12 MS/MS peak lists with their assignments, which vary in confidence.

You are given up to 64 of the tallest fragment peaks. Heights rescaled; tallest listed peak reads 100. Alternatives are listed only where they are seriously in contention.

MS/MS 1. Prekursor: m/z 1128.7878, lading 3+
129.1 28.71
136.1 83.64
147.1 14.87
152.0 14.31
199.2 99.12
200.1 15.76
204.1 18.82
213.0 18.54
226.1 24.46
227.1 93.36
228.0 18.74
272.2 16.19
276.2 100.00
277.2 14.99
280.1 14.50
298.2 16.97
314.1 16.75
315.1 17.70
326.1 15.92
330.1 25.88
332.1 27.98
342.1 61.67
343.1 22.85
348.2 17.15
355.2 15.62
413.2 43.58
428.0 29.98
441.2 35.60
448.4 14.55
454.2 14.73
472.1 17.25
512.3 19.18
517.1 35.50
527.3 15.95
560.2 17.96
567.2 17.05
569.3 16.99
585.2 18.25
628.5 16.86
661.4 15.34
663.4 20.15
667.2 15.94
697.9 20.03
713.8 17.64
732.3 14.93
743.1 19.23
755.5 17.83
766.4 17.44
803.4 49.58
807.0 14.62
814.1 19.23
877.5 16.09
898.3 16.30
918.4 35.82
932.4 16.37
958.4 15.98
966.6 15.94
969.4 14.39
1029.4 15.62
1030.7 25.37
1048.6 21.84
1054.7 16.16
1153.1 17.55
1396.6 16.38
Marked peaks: nothing assigned
Top hit: unassigned

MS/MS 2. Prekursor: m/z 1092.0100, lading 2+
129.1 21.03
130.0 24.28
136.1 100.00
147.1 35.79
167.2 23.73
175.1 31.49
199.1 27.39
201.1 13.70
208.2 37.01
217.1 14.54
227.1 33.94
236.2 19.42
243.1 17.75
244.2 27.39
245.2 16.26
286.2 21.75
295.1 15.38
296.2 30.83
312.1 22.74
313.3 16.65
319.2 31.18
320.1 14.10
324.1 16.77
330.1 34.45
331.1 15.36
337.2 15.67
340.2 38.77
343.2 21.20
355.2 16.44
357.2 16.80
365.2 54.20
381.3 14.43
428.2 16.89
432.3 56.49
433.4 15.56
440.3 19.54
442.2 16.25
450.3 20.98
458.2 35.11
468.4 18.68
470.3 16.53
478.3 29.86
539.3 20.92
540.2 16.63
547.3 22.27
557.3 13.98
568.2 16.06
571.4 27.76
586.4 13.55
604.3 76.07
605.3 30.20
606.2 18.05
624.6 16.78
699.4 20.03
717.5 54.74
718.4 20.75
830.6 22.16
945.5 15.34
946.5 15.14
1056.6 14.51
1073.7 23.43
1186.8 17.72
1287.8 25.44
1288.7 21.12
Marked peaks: 319.2 -> y3 +GDK, 432.3 -> y4 +L, 547.3 -> y5 +D, 604.3 -> y6 +G, 717.5 -> y7 +L, 830.6 -> y8 +I, 945.5 -> y9 +D, 1073.7 -> y10 +Q, 1186.8 -> y11 +L, 1287.8 -> y12 +T, 175.1 -> b2 +SS, 129.1 -> y1-H2O, 586.4 -> y6-H2O, 1056.6 -> y10-NH3, 428.2 -> b5-H3PO4, 557.3 -> b6-H3PO4, 147.1 -> a2 or y1, 244.2 -> b3-H2O or y2-H2O, 699.4 -> y7-H2O or y13-H2O²⁺, 433.4 -> y4 13C, 605.3 -> y6 13C, 718.4 -> y7 13C, 1288.7 -> y12 13C
Top hit: SSSS[Phospho]PELQTLQDILGDLGDK - 50%; SSS[Phospho]SPELQTLQDILGDLGDK - 35%; S[Phospho]SSSPELQTLQDILGDLGDK - 5%
The site of the modification is ambiguous.

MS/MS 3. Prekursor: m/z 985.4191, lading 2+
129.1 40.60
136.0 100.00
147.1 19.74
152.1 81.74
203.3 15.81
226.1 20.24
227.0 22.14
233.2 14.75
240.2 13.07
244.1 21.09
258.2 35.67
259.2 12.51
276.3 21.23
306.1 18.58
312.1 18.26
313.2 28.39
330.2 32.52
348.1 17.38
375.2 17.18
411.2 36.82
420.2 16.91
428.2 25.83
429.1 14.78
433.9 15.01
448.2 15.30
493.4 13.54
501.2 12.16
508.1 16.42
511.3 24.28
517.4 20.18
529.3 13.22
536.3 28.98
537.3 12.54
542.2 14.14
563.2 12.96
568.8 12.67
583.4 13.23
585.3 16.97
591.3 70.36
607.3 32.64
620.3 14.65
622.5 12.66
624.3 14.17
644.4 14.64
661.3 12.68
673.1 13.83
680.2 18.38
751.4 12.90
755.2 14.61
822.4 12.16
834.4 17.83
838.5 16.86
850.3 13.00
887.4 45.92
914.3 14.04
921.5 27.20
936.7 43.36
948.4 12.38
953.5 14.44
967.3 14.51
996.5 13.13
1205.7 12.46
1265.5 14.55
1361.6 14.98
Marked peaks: 147.1 -> y1 +K, 276.3 -> y2 +E, 375.2 -> y3 +V, 607.3 -> y5 +TM, 568.8 -> y10²⁺, 1361.6 -> y12 +PQ, 244.1 -> b2 +SR, 411.2 -> b3 +S[Phospho], 508.1 -> b4 +P, 834.4 -> b7 +TPQ, 948.4 -> b8 +N, 129.1 -> y1-H2O, 258.2 -> y2-H2O, 226.1 -> b2-H2O, 227.0 -> b2-NH3, 313.2 -> b3-H3PO4, 511.3 -> b5-H3PO4, 591.3 -> b5-H2O, 1265.5 -> b12-H3PO4, 936.7 -> precursor-H3PO4²⁺
Top hit: SRS[Phospho]PTPQNQDGDTMVEK - 90%; SRSPT[Phospho]PQNQDGDTMVEK - 5%
The site of the modification is ambiguous.

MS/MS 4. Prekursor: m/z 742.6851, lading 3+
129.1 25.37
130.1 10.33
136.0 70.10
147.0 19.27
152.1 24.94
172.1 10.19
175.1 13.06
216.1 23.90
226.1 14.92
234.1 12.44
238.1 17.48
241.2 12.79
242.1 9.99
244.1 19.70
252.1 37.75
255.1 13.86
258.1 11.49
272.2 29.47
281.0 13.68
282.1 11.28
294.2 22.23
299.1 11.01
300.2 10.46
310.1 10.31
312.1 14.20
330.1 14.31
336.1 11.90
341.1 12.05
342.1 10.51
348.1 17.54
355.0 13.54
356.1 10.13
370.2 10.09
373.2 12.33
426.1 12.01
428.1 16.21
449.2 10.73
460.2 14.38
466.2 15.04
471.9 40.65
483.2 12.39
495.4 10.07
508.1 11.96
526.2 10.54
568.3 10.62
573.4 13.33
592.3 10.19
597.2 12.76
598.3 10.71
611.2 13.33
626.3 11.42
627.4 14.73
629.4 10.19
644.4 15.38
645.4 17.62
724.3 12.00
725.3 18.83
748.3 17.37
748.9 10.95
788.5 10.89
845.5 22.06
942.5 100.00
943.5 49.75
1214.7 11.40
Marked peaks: 175.1 -> y1 +R, 272.2 -> y2 +P, 373.2 -> y3 +T, 460.2 -> y4 +S, 573.4 -> y5 +L, 788.5 -> y7 +SQ, 845.5 -> y8 +G, 942.5 -> y9 +P, 471.9 -> y9²⁺, 1214.7 -> y12 +NGT, 216.1 -> b2 +SK, 370.2 -> b7²⁺, 592.3 -> b12²⁺, 355.0 -> a3, 943.5 -> y9 13C
Top hit: SKS[Phospho]PASTSSVNGTPGSQLSTPR - 55%; SKSPAS[Phospho]TSSVNGTPGSQLSTPR - 15%; SKSPASTS[Phospho]SVNGTPGSQLSTPR - 10%; SKSPAST[Phospho]SSVNGTPGSQLSTPR - 10%
The site of the modification is ambiguous.

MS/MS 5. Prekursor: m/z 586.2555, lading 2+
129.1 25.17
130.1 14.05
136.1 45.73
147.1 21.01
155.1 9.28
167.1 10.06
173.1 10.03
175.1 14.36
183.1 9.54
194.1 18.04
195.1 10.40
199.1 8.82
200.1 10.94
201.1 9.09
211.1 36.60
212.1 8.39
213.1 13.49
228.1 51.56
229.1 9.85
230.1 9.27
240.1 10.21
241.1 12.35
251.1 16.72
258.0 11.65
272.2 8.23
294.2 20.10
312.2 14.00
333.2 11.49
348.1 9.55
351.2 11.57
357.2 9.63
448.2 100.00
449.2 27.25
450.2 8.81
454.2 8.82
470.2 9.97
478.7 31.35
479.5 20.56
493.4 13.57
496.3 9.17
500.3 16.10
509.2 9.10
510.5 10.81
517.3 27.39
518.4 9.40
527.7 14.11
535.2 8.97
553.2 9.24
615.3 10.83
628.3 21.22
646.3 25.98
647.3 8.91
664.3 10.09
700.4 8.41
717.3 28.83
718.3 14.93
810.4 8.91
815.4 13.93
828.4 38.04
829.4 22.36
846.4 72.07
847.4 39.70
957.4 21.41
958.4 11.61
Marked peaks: 147.1 -> y1 +K, 294.2 -> y2 +F, 351.2 -> y3 +G, 448.2 -> y4 +P, 615.3 -> y5 +S[Phospho], 815.4 -> y7 +AE, 228.1 -> b2 +VQ, 357.2 -> b3 +E, 129.1 -> y1-H2O, 333.2 -> y3-H2O, 517.3 -> y5-H3PO4, 646.3 -> y6-H3PO4, 717.3 -> y7-H3PO4, 846.4 -> y8-H3PO4, 211.1 -> b2-NH3, 200.1 -> a2, 449.2 -> y4 13C, 518.4 -> y5-H3PO4 13C, 647.3 -> y6-H3PO4 13C, 718.3 -> y7-H3PO4 13C, 847.4 -> y8-H3PO4 13C
Top hit: VQEAES[Phospho]PGFK - 99%

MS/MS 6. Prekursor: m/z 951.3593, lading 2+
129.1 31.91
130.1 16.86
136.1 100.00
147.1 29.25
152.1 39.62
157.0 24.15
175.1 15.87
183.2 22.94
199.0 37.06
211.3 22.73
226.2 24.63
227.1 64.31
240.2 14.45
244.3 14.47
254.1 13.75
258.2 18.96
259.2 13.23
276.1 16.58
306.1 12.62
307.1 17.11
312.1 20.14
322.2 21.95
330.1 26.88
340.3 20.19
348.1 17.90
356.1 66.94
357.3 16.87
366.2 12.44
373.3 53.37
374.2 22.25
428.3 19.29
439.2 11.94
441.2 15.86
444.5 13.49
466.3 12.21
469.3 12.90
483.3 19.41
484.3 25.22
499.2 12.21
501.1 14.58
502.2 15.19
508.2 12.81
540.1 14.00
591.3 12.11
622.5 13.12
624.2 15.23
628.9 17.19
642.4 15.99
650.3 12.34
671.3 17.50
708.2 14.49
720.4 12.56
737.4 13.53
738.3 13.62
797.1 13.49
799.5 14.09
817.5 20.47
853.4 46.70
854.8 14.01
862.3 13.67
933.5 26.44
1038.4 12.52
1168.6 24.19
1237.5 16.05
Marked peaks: 147.1 -> y1 +K, 276.1 -> y2 +E, 373.3 -> y3 +P, 211.3 -> b2 +LP, 340.3 -> b3 +E, 469.3 -> b4 +E, 129.1 -> y1-H2O, 258.2 -> y2-H2O, 483.3 -> y4-H2O, 484.3 -> y4-NH3, 322.2 -> b3-H2O, 183.2 -> a2, 312.1 -> a3, 441.2 -> a4
Top hit: LPEEPS[Phospho]S[Phospho]EDEQQPEK - 99%

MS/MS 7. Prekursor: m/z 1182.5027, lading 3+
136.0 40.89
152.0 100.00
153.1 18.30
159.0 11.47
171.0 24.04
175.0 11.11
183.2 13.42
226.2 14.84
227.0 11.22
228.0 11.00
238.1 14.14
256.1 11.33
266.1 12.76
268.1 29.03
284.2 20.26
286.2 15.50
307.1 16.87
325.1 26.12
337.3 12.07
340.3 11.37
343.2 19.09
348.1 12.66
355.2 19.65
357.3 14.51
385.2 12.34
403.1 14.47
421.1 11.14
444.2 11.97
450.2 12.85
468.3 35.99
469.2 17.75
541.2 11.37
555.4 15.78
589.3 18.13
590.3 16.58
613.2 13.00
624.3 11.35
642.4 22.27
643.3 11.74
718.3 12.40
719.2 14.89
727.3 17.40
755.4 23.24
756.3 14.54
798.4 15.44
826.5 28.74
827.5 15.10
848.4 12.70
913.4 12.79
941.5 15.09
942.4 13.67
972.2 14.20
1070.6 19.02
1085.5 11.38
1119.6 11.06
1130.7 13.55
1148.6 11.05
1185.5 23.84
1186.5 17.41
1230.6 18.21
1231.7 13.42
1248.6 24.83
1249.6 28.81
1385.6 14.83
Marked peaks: nothing assigned
Top hit: no confident match

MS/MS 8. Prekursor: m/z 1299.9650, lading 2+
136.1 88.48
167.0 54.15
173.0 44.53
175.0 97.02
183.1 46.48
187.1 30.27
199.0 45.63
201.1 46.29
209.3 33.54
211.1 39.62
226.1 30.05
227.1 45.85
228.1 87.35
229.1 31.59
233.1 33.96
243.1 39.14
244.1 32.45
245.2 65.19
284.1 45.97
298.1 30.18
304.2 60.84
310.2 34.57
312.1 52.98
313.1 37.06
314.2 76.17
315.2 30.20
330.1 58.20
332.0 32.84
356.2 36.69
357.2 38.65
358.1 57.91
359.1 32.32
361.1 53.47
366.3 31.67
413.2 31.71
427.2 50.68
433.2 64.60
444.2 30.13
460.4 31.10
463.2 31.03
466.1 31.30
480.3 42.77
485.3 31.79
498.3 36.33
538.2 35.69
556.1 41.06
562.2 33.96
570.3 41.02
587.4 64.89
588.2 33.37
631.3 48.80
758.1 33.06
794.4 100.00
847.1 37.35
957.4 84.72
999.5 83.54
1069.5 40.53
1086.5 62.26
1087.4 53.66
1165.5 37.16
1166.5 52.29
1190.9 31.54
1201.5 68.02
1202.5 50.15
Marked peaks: nothing assigned
Top hit: unidentified

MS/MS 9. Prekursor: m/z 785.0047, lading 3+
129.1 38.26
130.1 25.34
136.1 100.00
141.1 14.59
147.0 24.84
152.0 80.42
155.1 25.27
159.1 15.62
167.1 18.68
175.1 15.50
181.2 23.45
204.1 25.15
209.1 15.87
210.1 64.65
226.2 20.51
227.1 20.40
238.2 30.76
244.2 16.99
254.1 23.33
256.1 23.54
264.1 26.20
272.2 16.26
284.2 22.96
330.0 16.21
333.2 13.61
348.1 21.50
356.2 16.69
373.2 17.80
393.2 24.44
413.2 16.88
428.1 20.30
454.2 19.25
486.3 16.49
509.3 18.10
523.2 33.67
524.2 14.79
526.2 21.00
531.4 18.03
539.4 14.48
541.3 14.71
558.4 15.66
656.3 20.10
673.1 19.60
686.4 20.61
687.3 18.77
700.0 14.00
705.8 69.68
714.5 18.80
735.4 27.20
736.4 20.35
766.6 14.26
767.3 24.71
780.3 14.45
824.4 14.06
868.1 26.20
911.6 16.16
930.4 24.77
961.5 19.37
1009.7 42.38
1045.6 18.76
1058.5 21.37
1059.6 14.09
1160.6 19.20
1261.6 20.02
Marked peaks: 147.0 -> y1 +K, 204.1 -> y2 +G, 333.2 -> y3 +E, 167.1 -> y3²⁺, 558.4 -> y5 +PQ, 714.5 -> y6 +R, 930.4 -> y8 +SE, 1045.6 -> y9 +D, 523.2 -> y9²⁺, 1160.6 -> y10 +D, 1261.6 -> y11 +T, 767.3 -> y14²⁺ +GLT, 824.4 -> y15²⁺ +D, 868.1 -> y16²⁺ +S, 1009.7 -> y18²⁺ +PW, 705.8 -> y19³⁺ +P, 129.1 -> y1-H2O, 141.1 -> b2-H3PO4, 238.2 -> b3-H3PO4, 780.3 -> b8-H3PO4, 159.1 -> immonium W
Top hit: GT[Phospho]PPWSDGLTTDDSERPQEGK - 60%; GTPPWS[Phospho]DGLTTDDSERPQEGK - 35%
The site of the modification is ambiguous.

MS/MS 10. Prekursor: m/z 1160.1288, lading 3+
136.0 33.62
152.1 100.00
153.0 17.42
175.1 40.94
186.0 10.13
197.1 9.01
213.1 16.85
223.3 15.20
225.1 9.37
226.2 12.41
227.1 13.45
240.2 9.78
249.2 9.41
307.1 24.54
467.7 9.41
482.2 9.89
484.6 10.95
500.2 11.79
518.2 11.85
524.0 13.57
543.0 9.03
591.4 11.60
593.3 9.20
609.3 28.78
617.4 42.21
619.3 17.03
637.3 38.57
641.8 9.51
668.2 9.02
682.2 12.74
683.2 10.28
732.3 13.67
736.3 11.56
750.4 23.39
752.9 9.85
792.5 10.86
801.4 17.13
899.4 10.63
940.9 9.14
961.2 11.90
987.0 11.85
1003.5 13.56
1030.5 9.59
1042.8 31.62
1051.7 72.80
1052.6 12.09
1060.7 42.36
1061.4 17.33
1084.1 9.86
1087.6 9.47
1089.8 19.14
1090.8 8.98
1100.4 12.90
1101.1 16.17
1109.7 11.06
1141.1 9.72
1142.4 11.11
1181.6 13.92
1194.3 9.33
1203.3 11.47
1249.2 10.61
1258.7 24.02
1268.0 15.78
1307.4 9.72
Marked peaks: 175.1 -> y1 +R, 518.2 -> y4 +NND, 617.4 -> y5 +V, 732.3 -> y6 +D, 1101.1 -> y17²⁺, 637.3 -> b5, 750.4 -> b6 +I, 1181.6 -> b10, 591.4 -> b10²⁺, 801.4 -> y7-H3PO4, 1003.5 -> y9-H3PO4, 225.1 -> b2-H2O, 482.2 -> b4-H2O, 619.3 -> b5-H2O, 609.3 -> a5, 500.2 -> b4 or y4-H2O
Top hit: ELEQHIQTSDPENFQS[Phospho]EERSDS[Phospho]DVNNDR - 85%

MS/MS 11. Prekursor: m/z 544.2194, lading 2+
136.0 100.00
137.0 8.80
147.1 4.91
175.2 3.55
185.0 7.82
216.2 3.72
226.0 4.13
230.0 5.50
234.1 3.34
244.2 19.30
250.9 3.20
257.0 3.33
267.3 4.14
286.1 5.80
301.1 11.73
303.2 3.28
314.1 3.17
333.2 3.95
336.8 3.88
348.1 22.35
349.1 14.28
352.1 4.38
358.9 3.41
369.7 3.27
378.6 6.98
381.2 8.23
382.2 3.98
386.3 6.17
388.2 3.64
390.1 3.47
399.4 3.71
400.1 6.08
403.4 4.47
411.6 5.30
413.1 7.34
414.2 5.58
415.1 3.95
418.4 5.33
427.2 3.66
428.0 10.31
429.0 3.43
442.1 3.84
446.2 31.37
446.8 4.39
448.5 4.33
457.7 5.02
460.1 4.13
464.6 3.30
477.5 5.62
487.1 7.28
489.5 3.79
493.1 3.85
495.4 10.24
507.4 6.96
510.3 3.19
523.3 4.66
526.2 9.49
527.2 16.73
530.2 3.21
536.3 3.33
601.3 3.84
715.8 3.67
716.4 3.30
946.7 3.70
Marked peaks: nothing assigned
Top hit: none found

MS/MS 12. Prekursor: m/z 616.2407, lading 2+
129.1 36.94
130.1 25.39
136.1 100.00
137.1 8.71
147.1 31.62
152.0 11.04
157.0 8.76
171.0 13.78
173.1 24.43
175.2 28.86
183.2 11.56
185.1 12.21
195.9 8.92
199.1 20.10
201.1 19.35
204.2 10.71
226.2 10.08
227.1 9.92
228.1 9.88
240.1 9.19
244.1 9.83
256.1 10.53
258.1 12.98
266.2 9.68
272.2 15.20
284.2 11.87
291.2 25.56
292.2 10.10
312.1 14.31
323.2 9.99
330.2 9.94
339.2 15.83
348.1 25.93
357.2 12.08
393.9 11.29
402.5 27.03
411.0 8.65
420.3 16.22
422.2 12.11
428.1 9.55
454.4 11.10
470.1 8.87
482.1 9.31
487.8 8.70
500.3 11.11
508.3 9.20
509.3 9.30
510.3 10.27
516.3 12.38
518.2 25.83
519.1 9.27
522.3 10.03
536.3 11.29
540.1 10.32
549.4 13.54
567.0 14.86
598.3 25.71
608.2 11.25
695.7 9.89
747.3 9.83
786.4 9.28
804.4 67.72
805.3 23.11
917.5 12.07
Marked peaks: 147.1 -> y1 +K, 204.2 -> y2 +G, 291.2 -> y3 +S, 420.3 -> y4 +E, 549.4 -> y5 +E, 508.3 -> y9²⁺, 330.2 -> b3 +ESL, 129.1 -> y1-H2O, 747.3 -> y7-H3PO4, 804.4 -> y8-H3PO4, 917.5 -> y9-H3PO4, 199.1 -> b2-H2O, 312.1 -> b3-H2O, 536.3 -> b5-H2O, 805.3 -> y8-H3PO4 13C
Top hit: ESLGS[Phospho]EEESGK - 95%

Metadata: Sample organism: Mus musculus. MS used: Orbitrap Fusion Lumos. Fragment m/z values are accurate only to about 0.5.